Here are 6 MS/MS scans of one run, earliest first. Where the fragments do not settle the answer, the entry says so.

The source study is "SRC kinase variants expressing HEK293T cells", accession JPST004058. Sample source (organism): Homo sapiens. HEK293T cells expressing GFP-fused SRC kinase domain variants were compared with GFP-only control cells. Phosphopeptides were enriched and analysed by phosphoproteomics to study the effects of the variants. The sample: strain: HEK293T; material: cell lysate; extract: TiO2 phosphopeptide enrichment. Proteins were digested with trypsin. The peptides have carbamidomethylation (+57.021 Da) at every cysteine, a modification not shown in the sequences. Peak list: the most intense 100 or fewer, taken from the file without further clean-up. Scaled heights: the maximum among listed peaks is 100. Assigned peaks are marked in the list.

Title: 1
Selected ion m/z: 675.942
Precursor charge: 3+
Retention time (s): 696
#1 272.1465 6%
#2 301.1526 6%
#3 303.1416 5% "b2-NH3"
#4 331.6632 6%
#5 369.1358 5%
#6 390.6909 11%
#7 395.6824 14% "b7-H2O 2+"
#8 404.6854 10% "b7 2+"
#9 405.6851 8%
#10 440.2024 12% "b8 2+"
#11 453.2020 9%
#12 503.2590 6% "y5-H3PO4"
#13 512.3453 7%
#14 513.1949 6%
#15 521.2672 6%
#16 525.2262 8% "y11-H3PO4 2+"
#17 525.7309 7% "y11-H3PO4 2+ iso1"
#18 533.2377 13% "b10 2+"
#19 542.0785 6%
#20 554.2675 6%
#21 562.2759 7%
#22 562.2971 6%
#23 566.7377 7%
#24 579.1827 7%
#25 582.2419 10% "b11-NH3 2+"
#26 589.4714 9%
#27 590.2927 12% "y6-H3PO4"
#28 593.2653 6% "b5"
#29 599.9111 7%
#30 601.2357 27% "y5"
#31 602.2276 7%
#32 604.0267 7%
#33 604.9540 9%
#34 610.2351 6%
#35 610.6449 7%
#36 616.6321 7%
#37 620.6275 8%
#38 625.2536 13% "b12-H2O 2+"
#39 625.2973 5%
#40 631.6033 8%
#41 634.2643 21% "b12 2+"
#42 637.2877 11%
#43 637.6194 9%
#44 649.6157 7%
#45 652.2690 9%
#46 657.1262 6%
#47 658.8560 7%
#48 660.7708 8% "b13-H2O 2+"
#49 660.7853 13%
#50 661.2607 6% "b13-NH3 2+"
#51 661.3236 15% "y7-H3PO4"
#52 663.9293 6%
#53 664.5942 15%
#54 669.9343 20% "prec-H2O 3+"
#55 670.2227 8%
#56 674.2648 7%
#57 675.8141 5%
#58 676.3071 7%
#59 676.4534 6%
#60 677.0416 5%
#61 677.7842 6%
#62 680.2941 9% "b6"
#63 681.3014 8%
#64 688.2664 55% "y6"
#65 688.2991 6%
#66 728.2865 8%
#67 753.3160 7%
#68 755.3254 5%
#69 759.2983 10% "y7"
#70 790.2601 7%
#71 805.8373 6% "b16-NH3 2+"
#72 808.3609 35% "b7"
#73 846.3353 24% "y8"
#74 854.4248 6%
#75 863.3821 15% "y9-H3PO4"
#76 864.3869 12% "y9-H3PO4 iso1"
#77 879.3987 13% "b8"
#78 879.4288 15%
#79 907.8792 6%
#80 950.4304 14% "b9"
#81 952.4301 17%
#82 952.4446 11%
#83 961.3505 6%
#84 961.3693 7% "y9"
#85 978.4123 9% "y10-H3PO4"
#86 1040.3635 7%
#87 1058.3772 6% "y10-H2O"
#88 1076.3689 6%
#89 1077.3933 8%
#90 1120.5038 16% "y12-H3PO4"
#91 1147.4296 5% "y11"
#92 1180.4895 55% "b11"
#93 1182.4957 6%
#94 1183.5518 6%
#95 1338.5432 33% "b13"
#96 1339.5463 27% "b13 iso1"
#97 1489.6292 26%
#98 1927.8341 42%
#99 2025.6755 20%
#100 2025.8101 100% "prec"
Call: YRGDTSQAADDSASTTGS[+79.9663]R (toss-up); alternatively YRGDTSQAADDSASTT[+79.9663]GSR (long shot); alternatively YRGDTSQAADDSAST[+79.9663]TGSR (long shot)
Taxon: Homo sapiens
Measured neutral mass: 2024.804 Da

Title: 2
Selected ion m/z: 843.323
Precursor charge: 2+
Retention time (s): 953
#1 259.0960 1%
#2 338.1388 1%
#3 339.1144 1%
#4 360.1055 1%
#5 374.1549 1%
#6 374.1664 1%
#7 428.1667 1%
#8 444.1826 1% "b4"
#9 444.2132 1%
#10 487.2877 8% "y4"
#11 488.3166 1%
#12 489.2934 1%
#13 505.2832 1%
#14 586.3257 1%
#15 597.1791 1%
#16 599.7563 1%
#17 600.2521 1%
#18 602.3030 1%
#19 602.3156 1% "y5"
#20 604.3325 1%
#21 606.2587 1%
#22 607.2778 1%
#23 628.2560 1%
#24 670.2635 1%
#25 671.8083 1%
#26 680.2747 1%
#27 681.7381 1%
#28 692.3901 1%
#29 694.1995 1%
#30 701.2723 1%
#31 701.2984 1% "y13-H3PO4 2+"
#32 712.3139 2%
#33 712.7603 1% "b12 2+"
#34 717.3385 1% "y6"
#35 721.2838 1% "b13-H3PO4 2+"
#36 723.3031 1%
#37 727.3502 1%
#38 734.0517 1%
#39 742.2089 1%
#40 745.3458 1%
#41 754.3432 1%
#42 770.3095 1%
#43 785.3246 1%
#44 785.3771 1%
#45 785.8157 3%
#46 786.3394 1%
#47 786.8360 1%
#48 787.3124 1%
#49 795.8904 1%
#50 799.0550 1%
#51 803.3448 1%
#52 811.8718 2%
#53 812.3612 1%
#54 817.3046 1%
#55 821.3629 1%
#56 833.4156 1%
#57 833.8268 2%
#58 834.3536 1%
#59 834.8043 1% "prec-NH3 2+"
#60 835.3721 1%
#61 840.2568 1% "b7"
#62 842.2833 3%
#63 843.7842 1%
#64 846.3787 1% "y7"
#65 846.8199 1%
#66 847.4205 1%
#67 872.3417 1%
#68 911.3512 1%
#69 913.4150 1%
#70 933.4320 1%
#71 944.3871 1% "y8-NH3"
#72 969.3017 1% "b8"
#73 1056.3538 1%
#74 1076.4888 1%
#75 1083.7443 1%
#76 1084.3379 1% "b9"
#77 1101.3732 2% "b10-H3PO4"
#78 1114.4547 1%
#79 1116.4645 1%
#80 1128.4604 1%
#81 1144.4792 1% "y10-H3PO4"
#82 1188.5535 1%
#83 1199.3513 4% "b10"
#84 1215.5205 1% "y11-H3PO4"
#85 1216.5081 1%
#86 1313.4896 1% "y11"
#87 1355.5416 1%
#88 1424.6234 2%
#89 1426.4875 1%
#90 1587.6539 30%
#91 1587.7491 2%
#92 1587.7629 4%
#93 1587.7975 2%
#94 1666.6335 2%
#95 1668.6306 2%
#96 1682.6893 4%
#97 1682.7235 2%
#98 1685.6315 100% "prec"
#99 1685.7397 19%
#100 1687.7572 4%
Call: WGEAS[+79.9663]NDEDDPKDK (toss-up)
Measured neutral mass: 1684.631 Da

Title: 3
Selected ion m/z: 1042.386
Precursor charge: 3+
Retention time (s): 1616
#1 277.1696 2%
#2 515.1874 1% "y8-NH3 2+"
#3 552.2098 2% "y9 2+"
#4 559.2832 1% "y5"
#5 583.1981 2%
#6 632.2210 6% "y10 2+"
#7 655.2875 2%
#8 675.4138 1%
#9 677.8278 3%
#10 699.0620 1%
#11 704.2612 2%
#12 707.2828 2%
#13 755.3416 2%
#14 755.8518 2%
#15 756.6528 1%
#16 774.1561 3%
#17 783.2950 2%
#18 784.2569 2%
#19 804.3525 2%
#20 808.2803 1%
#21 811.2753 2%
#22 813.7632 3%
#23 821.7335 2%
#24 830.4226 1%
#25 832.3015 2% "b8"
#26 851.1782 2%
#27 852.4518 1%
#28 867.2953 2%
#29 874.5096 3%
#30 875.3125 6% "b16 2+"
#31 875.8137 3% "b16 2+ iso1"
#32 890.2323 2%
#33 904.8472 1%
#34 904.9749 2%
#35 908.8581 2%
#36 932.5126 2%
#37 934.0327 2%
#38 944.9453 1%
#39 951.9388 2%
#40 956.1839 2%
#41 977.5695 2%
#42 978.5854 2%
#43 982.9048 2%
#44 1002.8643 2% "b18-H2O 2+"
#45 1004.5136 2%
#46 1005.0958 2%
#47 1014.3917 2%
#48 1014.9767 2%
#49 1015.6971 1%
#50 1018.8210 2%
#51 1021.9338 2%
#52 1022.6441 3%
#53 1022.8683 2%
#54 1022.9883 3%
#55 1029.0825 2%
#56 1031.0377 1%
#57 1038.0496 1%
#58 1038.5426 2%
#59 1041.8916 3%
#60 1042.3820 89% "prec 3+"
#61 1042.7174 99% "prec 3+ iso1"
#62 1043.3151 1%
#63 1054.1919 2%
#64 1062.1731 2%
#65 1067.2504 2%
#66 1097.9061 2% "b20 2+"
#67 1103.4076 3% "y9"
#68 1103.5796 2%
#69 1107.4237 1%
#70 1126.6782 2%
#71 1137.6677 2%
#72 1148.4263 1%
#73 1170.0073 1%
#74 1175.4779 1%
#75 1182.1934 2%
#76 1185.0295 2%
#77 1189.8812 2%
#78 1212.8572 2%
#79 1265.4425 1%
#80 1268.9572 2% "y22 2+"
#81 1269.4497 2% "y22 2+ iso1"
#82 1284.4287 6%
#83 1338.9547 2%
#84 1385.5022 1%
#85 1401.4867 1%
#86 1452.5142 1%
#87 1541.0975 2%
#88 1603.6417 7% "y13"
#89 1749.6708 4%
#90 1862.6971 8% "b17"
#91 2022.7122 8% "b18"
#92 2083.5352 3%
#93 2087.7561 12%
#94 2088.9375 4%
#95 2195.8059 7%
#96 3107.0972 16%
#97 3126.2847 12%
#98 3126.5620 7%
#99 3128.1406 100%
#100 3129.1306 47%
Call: DKDDDGGEDDDANCNLICGDEY[+79.9663]GPETR (very likely)
Taxon: Homo sapiens
Measured neutral mass: 3124.136 Da

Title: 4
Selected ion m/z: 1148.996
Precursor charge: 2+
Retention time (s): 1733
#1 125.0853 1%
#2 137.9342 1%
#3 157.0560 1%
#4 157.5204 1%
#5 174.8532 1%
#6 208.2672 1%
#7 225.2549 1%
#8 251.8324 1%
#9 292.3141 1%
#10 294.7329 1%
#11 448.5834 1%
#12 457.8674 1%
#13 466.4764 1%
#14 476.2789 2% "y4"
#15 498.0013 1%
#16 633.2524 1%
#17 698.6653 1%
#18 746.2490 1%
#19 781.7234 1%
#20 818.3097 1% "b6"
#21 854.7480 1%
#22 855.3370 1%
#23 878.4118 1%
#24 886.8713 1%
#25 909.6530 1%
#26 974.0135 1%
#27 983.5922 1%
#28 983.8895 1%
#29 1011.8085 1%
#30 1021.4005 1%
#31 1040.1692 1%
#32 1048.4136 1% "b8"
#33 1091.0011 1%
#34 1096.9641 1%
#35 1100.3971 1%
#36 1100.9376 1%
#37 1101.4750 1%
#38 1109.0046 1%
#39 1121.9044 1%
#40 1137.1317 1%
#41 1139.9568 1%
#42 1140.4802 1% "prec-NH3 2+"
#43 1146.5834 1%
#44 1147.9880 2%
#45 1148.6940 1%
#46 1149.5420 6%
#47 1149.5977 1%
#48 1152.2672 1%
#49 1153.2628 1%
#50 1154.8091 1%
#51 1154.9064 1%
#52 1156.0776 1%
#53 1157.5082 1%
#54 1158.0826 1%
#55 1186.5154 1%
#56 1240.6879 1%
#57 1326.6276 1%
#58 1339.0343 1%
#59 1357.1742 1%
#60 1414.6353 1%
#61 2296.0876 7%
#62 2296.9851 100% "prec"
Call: LFQGY[+79.9663]ETEEREETELSEK (long shot); alternatively LFQGYET[+79.9663]EEREETELSEK (long shot); alternatively LFQGYETEEREET[+79.9663]ELSEK (long shot); alternatively LFQGYETEEREETELS[+79.9663]EK (long shot)
Measured neutral mass: 2295.977 Da

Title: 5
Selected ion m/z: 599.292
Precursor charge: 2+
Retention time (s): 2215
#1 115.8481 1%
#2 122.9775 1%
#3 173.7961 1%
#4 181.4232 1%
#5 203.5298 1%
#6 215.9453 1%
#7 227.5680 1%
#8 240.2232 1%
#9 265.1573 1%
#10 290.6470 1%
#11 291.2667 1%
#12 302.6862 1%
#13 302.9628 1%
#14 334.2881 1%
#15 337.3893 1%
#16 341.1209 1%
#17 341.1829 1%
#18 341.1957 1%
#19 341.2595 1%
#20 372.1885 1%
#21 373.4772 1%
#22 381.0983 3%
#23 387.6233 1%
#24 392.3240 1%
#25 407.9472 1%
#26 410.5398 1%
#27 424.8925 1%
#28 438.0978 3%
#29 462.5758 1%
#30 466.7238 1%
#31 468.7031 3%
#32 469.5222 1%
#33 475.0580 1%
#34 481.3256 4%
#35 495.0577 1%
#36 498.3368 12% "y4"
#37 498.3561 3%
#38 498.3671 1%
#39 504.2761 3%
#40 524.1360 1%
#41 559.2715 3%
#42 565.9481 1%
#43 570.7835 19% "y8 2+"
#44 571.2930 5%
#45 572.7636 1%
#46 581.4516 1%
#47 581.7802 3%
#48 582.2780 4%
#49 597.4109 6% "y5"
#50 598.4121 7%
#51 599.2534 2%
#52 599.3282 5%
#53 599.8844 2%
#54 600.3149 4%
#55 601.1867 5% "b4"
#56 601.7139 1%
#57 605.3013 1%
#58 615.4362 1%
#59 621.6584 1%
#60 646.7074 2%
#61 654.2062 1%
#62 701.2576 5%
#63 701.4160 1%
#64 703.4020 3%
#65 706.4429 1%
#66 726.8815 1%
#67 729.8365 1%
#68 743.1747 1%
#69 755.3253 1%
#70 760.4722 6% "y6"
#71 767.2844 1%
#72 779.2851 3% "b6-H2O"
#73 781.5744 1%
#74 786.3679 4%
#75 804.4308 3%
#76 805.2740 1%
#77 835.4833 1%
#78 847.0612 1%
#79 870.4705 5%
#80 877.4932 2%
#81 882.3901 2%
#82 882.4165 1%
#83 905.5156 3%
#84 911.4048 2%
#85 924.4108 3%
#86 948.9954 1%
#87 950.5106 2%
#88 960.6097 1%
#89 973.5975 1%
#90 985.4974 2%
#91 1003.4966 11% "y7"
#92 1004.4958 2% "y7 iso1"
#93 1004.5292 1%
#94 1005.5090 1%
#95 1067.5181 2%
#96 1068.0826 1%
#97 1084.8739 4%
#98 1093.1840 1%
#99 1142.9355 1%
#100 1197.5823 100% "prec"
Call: GHY[+79.9663]YVPLLR (very likely)
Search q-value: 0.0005
Taxon: Homo sapiens
Measured neutral mass: 1196.569 Da

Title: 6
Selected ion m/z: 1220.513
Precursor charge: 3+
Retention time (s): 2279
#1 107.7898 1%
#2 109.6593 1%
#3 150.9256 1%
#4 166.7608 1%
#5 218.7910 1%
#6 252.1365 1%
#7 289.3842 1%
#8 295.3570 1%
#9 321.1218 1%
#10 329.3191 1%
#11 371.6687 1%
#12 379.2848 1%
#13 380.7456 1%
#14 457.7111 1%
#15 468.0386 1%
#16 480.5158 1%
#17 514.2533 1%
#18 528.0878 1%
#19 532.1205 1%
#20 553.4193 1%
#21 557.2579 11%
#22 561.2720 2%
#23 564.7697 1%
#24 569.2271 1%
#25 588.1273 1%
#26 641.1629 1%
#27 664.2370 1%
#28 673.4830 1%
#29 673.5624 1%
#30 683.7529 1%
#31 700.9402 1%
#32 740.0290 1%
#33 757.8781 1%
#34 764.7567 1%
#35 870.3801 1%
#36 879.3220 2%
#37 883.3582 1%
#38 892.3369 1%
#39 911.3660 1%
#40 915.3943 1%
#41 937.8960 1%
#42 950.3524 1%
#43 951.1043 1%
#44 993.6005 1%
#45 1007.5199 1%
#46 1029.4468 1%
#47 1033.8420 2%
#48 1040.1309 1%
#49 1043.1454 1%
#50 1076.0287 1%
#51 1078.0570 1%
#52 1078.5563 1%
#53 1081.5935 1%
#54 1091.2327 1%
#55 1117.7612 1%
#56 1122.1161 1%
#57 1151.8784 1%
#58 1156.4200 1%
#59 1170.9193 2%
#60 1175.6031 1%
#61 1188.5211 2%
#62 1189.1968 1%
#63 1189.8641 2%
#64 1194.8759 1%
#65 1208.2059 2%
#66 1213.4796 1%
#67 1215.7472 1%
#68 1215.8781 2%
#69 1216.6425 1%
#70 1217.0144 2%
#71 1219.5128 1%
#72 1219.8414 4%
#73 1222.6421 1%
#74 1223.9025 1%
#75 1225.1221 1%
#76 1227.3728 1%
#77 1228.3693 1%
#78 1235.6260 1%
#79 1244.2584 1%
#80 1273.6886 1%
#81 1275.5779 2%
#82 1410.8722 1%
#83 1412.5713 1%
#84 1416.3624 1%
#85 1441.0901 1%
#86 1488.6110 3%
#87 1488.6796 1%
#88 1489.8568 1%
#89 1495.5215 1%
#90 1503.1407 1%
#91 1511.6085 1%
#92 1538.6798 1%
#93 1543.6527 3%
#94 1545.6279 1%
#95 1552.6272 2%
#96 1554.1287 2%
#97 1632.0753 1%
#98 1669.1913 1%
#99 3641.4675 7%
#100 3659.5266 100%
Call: unassigned
Measured neutral mass: 3658.517 Da